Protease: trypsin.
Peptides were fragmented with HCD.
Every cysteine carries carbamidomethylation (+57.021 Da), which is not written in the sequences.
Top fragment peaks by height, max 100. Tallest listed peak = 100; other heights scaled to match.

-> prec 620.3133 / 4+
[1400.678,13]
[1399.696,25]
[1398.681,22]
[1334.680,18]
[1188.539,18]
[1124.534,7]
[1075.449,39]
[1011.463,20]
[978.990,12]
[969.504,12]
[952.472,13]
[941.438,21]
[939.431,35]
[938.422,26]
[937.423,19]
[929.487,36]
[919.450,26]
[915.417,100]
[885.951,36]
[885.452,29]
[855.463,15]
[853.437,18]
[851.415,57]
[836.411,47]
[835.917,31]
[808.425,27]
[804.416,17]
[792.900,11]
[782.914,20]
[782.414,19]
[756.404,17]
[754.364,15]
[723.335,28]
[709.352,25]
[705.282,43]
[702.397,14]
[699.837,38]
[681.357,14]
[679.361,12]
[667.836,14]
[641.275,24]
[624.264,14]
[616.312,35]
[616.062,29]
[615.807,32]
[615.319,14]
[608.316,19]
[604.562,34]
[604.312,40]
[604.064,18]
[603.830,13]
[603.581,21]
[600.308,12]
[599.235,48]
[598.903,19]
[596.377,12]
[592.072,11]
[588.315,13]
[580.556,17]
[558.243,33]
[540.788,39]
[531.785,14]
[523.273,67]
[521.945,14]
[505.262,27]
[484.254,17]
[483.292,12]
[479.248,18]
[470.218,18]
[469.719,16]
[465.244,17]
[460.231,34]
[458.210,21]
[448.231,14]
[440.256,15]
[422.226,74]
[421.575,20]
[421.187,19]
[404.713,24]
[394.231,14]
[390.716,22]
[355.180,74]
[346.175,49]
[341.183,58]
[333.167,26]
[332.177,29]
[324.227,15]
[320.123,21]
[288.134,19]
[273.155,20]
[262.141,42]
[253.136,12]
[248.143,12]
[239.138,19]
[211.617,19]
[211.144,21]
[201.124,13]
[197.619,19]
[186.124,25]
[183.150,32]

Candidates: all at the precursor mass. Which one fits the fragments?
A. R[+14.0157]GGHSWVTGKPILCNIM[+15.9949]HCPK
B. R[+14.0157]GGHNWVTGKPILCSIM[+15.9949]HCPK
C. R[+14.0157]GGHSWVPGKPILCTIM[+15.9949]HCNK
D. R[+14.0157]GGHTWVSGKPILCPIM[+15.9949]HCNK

D fits best. For the b and y ions, the match counts are 15 for A, 3 for B, 5 for C and 25 for D.

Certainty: 0.99
Interpreted peaks: internal PI-CO = 183.150, internal GK = 186.124, internal PI = 211.144, b(4)^2 = 211.617, b(5)-H2O^2 = 253.136, b(5)^2 = 262.141, internal SGK = 273.155, internal TW = 288.134, internal PIL = 324.227, b(6)-H2O^2 = 346.175, b(6)^2 = 355.180, a(4) = 394.231, b(7)^2 = 404.713, y(3) = 421.187, b(4) = 422.226, b(8)^2 = 448.231, y(7)^2 = 458.210, b(5)-H2O = 505.262, b(14)^3 = 521.945, b(5) = 523.273, b(10)-H2O^2 = 531.785, b(10)^2 = 540.788, y(4) = 558.243, parent-CH4SO^4 = 604.312, parent-CH4SO^4 iso1 = 604.562, parent-H2O^4 = 615.807, parent-NH3^4 = 616.062, parent-NH3^4 iso1 = 616.312, y(11)-CH4SO^2 = 667.836, a(6) = 681.357, y(11)^2 = 699.837, b(13)^2 = 702.397, y(5) = 705.282, b(6) = 709.352, y(6)-CH4SO = 754.364, b(14)^2 = 782.414, b(14)^2 iso1 = 782.914, b(7) = 808.425, y(14)^2 = 835.917, y(7)-CH4SO = 851.415, y(15)^2 = 885.452, y(15)^2 iso1 = 885.951, y(7) = 915.417, b(9) = 952.472, y(8) = 1075.449, y(9)-CH4SO = 1124.534, y(9) = 1188.539, y(11) = 1398.681, y(11) iso1 = 1399.696